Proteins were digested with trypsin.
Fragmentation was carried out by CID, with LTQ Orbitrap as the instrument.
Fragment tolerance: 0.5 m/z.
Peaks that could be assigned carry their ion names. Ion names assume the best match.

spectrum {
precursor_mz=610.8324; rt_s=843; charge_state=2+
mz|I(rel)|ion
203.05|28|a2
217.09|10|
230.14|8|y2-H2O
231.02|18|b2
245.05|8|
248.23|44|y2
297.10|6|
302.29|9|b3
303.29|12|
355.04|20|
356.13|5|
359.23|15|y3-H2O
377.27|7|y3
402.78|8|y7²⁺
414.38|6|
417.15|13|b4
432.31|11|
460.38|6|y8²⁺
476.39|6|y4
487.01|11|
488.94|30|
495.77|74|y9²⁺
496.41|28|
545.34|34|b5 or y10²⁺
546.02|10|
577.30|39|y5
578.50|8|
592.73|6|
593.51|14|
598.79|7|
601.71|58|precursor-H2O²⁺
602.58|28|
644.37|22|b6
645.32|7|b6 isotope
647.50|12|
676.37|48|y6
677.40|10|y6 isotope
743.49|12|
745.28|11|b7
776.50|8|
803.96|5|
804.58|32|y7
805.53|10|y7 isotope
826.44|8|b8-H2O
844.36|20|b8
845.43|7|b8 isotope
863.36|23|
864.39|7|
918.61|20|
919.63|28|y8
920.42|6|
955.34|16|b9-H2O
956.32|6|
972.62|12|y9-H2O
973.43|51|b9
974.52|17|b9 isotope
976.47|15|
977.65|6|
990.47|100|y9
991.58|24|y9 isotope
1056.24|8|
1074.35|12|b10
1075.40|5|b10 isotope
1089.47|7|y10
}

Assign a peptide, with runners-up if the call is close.
MVADKVTVETK [99%]

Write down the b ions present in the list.
b2, b3, b4, b6, b7, b8, b9 and b10.

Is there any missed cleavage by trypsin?
1, located after K5.

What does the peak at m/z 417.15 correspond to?
The annotation at m/z 417.15 is b4, which stands for the first 4 residues (MVAD), charge 1+.